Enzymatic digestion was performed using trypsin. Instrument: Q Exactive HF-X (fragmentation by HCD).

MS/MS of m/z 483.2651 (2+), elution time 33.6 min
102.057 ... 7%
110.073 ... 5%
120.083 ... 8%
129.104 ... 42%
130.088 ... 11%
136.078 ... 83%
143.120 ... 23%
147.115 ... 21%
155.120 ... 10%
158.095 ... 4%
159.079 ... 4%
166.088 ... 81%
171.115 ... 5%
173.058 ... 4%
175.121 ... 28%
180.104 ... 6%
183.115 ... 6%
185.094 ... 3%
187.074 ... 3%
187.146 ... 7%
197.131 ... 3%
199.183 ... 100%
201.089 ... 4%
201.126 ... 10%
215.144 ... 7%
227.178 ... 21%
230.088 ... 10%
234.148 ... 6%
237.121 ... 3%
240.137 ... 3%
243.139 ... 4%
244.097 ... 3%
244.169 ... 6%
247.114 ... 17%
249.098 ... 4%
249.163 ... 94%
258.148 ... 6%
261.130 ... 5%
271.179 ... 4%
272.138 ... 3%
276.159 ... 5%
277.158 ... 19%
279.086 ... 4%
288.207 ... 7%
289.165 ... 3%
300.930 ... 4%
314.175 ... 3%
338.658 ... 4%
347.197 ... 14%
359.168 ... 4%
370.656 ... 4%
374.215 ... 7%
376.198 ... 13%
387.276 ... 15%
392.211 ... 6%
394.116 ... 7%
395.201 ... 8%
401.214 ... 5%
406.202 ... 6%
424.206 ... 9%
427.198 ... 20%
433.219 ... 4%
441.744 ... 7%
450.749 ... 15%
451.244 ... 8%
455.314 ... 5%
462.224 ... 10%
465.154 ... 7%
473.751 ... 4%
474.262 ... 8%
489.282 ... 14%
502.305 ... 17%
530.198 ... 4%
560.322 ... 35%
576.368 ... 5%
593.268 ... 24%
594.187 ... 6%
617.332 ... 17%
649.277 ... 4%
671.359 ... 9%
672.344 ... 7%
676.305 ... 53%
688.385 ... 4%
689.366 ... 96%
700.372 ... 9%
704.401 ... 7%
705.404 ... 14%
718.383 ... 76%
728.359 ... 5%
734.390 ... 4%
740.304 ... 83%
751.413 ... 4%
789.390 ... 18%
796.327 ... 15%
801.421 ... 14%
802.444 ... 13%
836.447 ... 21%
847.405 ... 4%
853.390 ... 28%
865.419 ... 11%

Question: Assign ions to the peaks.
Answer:
mz,ion
689.366,y6
249.163,a2
136.078,imm. Y
560.322,y5
175.121,y1
277.158,b2
489.282,y4
376.198,y3
802.444,y7
671.359,y6-H2O
474.262,precursor-H2O^2
672.344,y6-NH3
102.057,imm. E
406.202,b3
359.168,y3-NH3
158.095,y1-NH3
289.165,y2
272.138,y2-NH3
314.175,internal IEA

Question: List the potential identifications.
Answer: YIEAISNR
How sure: 0.99
Looks chimeric with: IIM[+15.9949]MDAEK [z=2] - y1 147.115, b2 227.178, y2 276.159, y3 347.197, b3 374.215, y4 462.224, y5 593.268, y6 740.304, y7 853.390